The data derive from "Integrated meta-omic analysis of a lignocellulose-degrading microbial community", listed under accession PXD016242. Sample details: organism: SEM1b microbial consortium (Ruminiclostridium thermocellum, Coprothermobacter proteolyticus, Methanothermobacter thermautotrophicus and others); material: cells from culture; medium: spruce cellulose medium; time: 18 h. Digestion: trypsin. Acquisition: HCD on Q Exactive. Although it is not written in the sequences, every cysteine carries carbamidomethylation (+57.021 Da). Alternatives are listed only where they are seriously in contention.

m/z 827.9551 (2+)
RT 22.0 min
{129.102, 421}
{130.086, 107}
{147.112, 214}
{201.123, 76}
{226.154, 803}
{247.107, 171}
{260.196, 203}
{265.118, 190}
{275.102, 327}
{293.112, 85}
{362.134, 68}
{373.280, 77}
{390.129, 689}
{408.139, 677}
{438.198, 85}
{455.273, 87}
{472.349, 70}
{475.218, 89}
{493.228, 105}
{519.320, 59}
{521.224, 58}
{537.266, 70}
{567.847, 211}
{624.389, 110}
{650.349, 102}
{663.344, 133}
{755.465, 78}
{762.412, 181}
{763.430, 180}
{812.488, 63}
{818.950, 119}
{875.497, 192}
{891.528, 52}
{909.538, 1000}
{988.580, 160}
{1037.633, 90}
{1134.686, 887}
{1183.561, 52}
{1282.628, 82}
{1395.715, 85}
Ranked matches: none found